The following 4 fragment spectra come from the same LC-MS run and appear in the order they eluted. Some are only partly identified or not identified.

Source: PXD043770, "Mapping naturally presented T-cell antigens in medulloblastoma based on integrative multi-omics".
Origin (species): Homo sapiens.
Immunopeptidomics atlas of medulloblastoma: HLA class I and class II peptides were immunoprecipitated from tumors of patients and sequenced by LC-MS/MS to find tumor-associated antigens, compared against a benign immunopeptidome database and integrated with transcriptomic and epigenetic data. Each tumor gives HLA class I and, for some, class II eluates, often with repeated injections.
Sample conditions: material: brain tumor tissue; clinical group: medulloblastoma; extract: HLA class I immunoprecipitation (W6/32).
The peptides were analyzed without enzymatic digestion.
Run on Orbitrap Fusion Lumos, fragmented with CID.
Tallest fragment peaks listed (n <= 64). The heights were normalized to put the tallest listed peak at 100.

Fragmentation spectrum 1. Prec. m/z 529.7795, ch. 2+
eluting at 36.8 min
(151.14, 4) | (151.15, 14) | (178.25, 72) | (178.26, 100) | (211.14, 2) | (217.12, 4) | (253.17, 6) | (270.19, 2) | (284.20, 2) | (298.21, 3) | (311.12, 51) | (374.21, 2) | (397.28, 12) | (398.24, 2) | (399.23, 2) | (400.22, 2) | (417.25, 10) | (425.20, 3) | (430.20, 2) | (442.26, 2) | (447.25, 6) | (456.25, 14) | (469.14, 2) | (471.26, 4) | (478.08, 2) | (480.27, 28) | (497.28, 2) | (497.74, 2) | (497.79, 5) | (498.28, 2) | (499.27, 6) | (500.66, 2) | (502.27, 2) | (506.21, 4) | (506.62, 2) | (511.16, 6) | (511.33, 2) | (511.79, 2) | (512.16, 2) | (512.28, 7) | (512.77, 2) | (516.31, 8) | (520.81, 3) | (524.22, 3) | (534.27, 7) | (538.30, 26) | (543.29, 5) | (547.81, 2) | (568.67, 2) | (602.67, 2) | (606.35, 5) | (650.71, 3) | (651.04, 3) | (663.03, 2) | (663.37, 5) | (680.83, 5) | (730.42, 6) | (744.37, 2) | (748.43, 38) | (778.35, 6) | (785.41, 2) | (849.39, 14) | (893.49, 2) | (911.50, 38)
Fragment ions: {"311.12": "y2 +YE", "538.30": "b5", "748.43": "b7 +PI", "911.50": "b8 +Y", "456.25": "b8++", "730.42": "b7-H2O", "893.49": "b8-H2O", "447.25": "b8-H2O++", "374.21": "internal-PIY"}
Sequences that fit: {"VTHTVPIYE": "80%"}
Observed mass: 1057.544 Da

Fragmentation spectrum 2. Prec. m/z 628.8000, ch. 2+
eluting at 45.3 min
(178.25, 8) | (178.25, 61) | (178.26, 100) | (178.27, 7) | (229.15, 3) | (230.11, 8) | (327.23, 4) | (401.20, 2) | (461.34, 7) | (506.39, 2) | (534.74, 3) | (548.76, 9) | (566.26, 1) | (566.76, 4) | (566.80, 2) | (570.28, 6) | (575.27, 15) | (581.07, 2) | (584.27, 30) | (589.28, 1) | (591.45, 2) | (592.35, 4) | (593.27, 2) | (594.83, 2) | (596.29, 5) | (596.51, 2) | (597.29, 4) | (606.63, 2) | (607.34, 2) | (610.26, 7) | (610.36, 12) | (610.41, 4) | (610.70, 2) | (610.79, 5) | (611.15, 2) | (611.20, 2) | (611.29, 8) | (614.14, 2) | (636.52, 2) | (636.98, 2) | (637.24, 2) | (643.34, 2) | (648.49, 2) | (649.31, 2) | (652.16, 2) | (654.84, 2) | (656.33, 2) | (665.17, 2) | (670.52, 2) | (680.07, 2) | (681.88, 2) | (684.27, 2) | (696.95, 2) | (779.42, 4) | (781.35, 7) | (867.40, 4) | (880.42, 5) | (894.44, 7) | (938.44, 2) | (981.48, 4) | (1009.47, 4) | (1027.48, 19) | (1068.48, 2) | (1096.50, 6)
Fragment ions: {"781.35": "y7", "880.42": "y8 +V", "1027.48": "y9 +F", "230.11": "b2 +TQ", "779.42": "b6", "894.44": "b7 +D", "981.48": "b8 +S", "1096.50": "b9 +D", "548.76": "b9++", "584.27": "b10++ +A", "1009.47": "y9-H2O", "575.27": "b10-H2O++"}
Sequences that fit: {"TQFVRFDSDAA": "99%"}
Formula: C55H81N15O19 | Observed mass: 1255.585 Da

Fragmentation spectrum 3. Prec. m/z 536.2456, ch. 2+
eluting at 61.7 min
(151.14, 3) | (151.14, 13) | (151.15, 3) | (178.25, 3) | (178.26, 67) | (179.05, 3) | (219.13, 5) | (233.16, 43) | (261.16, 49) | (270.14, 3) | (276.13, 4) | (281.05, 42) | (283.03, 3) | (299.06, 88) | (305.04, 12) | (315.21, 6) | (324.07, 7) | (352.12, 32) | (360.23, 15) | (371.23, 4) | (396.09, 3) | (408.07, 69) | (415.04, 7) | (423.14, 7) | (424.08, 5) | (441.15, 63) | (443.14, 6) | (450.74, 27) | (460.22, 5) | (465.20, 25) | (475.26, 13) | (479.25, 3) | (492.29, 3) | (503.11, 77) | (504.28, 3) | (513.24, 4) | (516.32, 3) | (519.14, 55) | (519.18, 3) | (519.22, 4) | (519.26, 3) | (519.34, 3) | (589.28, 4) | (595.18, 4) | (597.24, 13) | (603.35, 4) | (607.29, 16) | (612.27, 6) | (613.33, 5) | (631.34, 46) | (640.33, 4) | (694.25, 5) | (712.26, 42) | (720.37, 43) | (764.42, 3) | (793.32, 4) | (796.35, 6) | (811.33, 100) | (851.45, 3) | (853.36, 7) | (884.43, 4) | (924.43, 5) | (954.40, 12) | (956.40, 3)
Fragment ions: {"352.12": "y3 +GM(ox)E", "465.20": "y4 +L", "612.27": "y5 +F", "796.35": "y7 +PS", "276.13": "b2 +FQ", "460.22": "b4 +PS", "607.29": "b5 +F", "720.37": "b6 +L", "924.43": "b8 +GM(ox)", "589.28": "b5-H2O"}
Sequences that fit: {"FQPSFLGM(ox)E": "45%", "FQPSFIGM(ox)E": "45%"}
These differ only by I and L, which have the same mass.
Observed mass: 1070.477 Da

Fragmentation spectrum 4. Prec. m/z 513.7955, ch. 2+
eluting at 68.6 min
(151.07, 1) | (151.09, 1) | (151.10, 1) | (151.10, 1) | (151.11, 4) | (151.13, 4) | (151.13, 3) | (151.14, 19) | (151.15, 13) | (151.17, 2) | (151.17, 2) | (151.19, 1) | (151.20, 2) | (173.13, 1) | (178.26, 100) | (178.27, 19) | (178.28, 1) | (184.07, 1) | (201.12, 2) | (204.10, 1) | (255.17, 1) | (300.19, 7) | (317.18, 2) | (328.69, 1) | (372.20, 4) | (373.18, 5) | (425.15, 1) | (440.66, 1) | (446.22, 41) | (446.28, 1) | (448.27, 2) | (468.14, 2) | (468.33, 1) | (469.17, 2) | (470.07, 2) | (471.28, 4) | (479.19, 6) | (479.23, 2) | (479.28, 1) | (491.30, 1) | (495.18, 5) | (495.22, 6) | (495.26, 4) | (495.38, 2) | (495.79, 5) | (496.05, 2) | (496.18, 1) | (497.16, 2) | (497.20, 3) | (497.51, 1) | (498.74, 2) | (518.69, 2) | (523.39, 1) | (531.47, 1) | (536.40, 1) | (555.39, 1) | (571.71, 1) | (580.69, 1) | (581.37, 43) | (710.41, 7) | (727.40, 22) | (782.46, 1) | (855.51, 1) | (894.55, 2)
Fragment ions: {"204.10": "y2 +AN", "317.18": "y3 +I", "446.22": "y4 +E", "727.40": "y7 +PAL", "201.12": "b2 +SI", "300.19": "b3 +V", "581.37": "b6 +PAL", "710.41": "b7 +E", "173.13": "a2"}
Sequences that fit: {"SIVPALEIAN": "95%"}
Formula: C46H79N11O15 | Observed mass: 1025.576 Da